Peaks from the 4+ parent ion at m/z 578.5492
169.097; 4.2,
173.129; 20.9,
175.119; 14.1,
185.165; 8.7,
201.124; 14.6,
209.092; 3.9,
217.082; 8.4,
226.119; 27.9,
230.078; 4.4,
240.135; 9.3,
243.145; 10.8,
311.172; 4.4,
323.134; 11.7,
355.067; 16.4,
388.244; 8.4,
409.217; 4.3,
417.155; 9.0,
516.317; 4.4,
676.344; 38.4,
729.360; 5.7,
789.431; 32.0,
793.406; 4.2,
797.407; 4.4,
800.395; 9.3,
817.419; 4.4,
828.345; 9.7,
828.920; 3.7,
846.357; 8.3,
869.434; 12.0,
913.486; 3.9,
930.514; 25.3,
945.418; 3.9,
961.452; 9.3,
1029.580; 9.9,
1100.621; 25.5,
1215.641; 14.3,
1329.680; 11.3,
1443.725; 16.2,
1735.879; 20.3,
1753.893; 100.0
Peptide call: VTDNKPAAANNDAVLASAAEGRR
Assignment confidence: 99%
Modifications: none | Intensity explained: 65% | Backbone bonds with an ion: 14 of 22 | Protein's organism: Verticillium dahliae | Residues whose order the peaks leave open: V1-T2, D3-K5, A16-E20, G21-R22
Assigned peaks:
y1	175.119
y3	388.244
y8	817.419
y8++	409.217
y9	930.514
y10	1029.580
y11	1100.621
y12	1215.641
y13	1329.680
y14	1443.725
y16++	793.406
y17++	828.920
y18	1753.893
b2	201.124
b8	797.407
y7-NH3	729.360
y8-NH3	800.395
y9-NH3	913.486
y18-H2O	1735.879
a2	173.129
int(PA)	169.097
int(TD)	217.082
int(DN)	230.078
int(PAA)	240.135
int(NK)	243.145
int(PAAA)	311.172

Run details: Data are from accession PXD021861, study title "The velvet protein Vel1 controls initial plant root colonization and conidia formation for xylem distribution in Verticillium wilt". organism=Verticillium dahliae JR2. The digestion used trypsin. Acquired on Q Exactive HF. Note that fragments of known charge are reported as if singly charged.